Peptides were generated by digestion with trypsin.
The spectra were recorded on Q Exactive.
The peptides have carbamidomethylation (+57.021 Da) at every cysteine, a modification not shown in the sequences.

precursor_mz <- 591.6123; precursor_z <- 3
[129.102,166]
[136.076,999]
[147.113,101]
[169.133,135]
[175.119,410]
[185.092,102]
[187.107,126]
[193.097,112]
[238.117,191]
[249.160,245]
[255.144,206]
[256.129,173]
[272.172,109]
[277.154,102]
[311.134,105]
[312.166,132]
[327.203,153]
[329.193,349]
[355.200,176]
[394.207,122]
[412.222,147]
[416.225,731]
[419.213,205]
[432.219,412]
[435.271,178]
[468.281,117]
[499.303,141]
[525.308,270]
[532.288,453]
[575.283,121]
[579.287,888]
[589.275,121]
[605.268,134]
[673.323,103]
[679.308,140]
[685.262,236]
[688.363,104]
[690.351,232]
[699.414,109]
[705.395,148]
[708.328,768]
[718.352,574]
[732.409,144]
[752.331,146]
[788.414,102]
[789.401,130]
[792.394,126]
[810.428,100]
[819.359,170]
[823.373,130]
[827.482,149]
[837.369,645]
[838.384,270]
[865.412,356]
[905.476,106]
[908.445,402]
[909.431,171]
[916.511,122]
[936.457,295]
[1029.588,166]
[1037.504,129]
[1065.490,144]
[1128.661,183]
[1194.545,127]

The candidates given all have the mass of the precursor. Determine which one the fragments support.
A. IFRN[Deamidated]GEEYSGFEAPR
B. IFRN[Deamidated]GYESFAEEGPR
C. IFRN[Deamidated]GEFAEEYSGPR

Answer: C

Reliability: 95%
Peak identities: imm(Y) = 136.076; y1 = 175.119; y2-NH3 = 255.144; y2 = 272.172; y3-NH3 = 312.166; y3 = 329.193; y4 = 416.225; b4 = 532.288; y5 = 579.287; b11++ = 679.308; a6 = 690.351; y6 = 708.328; b6 = 718.352; y7-H2O = 819.359; y7 = 837.369; b7 = 865.412; b8 = 936.457; a9 = 1037.504; b9 = 1065.490; b10 = 1194.545